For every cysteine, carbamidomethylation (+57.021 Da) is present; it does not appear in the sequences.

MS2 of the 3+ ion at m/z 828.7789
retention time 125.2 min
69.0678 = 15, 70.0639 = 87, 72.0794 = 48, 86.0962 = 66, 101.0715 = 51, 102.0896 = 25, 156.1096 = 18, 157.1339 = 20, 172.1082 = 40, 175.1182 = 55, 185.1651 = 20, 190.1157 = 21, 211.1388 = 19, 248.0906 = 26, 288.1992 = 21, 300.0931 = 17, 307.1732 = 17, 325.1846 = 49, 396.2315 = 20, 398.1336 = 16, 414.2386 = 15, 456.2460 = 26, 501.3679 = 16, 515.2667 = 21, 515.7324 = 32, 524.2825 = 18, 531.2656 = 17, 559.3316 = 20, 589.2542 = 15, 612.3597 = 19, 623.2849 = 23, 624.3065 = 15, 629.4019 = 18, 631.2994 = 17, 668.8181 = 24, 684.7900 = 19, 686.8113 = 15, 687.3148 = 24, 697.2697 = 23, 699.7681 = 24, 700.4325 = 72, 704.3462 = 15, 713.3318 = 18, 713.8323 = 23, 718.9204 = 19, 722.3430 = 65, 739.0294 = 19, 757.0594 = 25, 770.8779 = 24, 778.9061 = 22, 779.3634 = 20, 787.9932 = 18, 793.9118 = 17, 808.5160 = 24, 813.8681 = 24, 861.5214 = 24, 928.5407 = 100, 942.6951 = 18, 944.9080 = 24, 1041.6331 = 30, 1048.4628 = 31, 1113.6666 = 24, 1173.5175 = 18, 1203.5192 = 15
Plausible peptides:
* IGDGLSTGDMTPVQALVEAEVLIR	0.90
Molecular formula: C107H182N28O37S
From protein: DNA-binding protein (HFX_0632, I3R296)
Protein positions: 72-95
Labelled peaks: 70.0639 -> Imm-P, 72.0794 -> Imm-V, 86.0962 -> Imm-L/I, 101.0715 -> Imm-Q, 175.1182 -> y1+, 288.1992 -> y2+, 325.1846 -> int(PVQ), 456.2460 -> b5+, 612.3597 -> y5-NH3+, 629.4019 -> y5+, 700.4325 -> y6+, 718.9204 -> y13++, 928.5407 -> y8+, 1041.6331 -> y9+, 1048.4628 -> b11+

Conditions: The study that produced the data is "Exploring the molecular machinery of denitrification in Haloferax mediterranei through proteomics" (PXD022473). The biological source of the sample is Haloferax mediterranei ATCC 33500. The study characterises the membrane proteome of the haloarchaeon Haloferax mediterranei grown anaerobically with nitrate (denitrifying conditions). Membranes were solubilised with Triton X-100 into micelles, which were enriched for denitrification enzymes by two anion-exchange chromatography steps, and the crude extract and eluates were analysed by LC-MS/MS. The digesting enzyme was trypsin. Fragmentation: CID.